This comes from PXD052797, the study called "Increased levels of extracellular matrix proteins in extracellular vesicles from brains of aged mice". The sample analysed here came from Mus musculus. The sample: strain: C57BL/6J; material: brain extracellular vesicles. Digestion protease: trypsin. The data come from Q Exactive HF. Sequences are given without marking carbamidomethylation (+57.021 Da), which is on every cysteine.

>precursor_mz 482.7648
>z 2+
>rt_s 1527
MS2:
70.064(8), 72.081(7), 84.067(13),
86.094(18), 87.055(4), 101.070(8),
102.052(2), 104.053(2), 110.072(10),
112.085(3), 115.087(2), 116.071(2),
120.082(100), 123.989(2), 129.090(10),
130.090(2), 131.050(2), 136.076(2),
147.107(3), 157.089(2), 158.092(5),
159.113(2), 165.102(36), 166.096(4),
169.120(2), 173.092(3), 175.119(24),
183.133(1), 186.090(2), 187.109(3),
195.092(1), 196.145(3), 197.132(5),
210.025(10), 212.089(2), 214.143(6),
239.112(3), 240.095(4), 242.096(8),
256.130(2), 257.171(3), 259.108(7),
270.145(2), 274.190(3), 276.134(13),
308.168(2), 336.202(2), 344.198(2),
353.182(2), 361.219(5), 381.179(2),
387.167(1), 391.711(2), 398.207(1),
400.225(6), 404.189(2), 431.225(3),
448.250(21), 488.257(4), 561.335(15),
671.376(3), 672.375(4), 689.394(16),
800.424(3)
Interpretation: FQQISSVR, 0.99
Elemental formula: C42H69N13O13 | Precursor mass error: +1.3 ppm | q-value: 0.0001 | Protein match: Synaptogyrin-3 (Syngr3, Q8R191) | Location: 92-99 | Precursor neutral mass: 963.515 Da | Residues whose order the peaks leave open: F1-Q2
Assigned peaks: 175.119 is y1+, 274.190 is y2+, 361.219 is y3+, 448.250 is y4+, 561.335 is y5+, 689.394 is y6+, 276.134 is b2+, 404.189 is b3+, 158.092 is y1-NH3+, 431.225 is y4-NH3+, 671.376 is y6-H2O+, 800.424 is y7-NH3+, 400.225 is y7-H2O++, 259.108 is b2-NH3+, 387.167 is b3-NH3+, 159.113 is internal SV-CO, 187.109 is internal SV, 72.081 is V immonium, 86.094 is L/I immonium, 101.070 is Q immonium, 112.085 is R-NH3 immonium, 120.082 is F immonium